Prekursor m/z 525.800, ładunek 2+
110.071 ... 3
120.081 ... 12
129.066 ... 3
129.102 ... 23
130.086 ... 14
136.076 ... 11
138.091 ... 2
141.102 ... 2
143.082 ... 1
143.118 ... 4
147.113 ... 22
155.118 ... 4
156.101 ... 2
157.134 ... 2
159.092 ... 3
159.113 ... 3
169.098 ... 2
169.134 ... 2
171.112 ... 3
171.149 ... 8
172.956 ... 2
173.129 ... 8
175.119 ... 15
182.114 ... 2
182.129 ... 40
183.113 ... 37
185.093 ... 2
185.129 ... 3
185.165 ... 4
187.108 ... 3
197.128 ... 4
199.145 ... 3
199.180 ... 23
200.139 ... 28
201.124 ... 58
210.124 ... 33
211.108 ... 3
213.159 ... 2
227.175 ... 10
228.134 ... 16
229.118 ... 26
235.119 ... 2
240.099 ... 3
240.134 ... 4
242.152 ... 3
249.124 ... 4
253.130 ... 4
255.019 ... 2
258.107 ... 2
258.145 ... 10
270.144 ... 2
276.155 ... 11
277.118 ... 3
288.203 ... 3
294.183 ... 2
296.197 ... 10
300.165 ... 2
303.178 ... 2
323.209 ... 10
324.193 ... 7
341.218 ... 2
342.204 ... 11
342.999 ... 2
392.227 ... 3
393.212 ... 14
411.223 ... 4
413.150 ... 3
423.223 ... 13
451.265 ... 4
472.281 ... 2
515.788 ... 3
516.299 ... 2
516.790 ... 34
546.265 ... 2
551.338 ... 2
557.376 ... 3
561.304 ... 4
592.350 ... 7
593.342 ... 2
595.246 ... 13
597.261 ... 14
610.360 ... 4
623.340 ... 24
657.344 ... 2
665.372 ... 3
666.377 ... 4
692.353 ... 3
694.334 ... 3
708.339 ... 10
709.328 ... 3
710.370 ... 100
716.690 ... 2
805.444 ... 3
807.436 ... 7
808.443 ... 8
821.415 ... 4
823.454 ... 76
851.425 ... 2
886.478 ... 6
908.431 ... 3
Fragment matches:
mz,ion
120.081,F immonium
129.102,y1-H2O
130.086,y1-NH3
147.113,y1
159.113,int. SV-CO
169.098,int. SV-H2O
173.129,int. IS-CO
183.113,int. IS-H2O
185.165,int. VI-CO
187.108,int. SV
200.139,a2
201.124,int. IS
210.124,b2-H2O
211.108,b2-NH3
213.159,int. VI
228.134,b2
249.124,int. TF
258.145,y2-H2O
276.155,y2
277.118,int. FE
323.209,b3-H2O
324.193,b3-NH3
341.218,b3
411.223,b4-NH3
423.223,y3
516.790,prec-H2O^2
610.360,b6-H2O
623.340,y5
710.370,y6
805.444,y7-H2O
823.454,y7
Leading candidate: QVISVTFEK
Reliability: 90%
Modified residues: none
Calculated mass: 1049.5757 Da
Matched intensity: 61%
Protein match: Spliceosome associated factor 3, U4/U6 recycling protein (SART3, Q15020)
Neutral mass: 1049.585 Da

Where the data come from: The sample was obtained from Homo sapiens. These are HCD spectra.